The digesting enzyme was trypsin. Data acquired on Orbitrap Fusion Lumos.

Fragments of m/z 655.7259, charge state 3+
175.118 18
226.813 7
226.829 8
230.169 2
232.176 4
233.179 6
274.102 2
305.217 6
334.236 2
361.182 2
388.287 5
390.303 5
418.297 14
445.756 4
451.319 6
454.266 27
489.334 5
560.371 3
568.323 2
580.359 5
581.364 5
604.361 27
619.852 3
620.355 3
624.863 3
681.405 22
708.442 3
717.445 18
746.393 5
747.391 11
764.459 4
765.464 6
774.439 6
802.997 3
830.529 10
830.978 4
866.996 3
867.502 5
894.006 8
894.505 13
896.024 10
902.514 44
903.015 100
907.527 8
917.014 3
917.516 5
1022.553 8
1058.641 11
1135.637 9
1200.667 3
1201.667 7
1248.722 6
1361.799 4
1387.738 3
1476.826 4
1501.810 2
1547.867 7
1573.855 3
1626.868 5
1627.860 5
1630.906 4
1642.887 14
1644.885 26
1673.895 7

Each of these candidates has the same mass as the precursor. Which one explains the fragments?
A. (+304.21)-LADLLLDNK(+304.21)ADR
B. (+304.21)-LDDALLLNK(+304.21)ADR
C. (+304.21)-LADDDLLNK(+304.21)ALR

A, sequence (+304.21)-LADLLLDNK(+304.21)ADR. Matched b and y ions: 22 for A, 10 for B and 10 for C.

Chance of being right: 0.99
Peak assignments: y1 = 175.118, y3 = 361.182, a1 = 390.303, b1 = 418.297, y5-NH3++ = 445.756, y5++ = 454.266, b2 = 489.334, y7++ = 568.323, b3 = 604.361, y8++ = 624.863, y9++ = 681.405, b4 = 717.445, y11++ = 774.439, b9++ = 802.997, b5 = 830.529, b11++ = 896.024, y5 = 907.527, y6 = 1022.553, b7 = 1058.641, y7 = 1135.637, y8 = 1248.722, y9 = 1361.799, y10 = 1476.826, y11 = 1547.867